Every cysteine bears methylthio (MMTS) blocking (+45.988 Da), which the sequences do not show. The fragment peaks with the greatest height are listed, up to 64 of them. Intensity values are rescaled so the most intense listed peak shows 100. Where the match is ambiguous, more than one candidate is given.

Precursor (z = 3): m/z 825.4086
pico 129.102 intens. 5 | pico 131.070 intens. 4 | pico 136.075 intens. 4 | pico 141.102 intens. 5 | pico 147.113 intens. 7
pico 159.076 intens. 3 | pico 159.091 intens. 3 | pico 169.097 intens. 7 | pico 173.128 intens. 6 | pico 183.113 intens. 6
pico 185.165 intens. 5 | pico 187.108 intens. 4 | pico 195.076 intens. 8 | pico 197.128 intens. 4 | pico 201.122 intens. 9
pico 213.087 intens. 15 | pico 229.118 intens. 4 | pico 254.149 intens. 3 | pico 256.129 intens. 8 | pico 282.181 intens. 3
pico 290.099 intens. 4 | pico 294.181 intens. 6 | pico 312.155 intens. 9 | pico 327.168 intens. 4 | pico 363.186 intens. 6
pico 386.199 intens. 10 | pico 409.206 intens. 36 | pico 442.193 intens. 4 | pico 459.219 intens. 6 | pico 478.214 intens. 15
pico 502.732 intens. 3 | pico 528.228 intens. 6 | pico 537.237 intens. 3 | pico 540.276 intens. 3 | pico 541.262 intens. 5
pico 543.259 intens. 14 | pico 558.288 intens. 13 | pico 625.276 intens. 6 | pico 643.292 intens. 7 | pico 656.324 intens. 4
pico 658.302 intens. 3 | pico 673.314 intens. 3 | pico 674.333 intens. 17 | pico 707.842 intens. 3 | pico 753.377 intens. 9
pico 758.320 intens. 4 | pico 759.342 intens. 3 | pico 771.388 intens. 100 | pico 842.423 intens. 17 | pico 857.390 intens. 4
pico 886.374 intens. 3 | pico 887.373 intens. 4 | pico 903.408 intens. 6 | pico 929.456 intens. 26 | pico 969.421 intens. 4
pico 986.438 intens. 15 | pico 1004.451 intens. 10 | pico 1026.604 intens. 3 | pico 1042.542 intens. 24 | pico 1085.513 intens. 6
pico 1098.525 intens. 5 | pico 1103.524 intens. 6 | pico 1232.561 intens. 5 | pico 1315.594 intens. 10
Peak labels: y1 +K (147.11), y3 +SE (363.19), y4 +N[+0.9840] (478.21), y6 +PV (674.33), y7 +P (771.39), y7 2+ (386.20), y8 +A (842.42), y9 +S (929.46), y10 +I (1042.54), b2 +VS (187.11), b5 +SAN (459.22), b6 +V (558.29), b7 +D (673.31), b9 +TE (903.41), b10 +T (1004.45), b11 +V (1103.52), b12 +E (1232.56), y1-H2O (129.10), y6-H2O (656.32), y7-H2O (753.38), b2-H2O (169.10), b3-H2O (256.13), b4-H2O (327.17), b5-NH3 (442.19), b6-H2O (540.28), b6-NH3 (541.26), b9-NH3 (886.37), b10-H2O (986.44), b11-H2O (1085.51), b13-H2O (1315.59), internal SA (159.08), internal TV-CO (173.13), internal TV-H2O (183.11), internal PV (197.13), internal TV (201.12), internal VE (229.12), internal PPV (294.18), internal PVN[+0.9840] (312.16), internal PPVN[+0.9840] (409.21), internal PVN[+0.9840]SE (528.23)
Match: VSSANVDTETVETVISAPPVN[+0.9840]SEK (99%)
Formula: C104H172N26O43 | Calculated mass: 2473.2072 Da | Mass error: -1.3 ppm | Bond coverage: 16 of 23 | Source protein: Uncharacterized protein (AXG93_1823s1020, A0A176VWK6) | Protein positions: 1062-1085 | Observed mass: 2473.204 Da | Order taken from the database: V1-S2, S3-N5, T8-E9, T13-V14, P19-V20, S22-E23

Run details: Species sampled: Marchantia polymorpha. The digest was prepared with trypsin. Spectra from Orbitrap Exploris 480, fragmentation method HCD.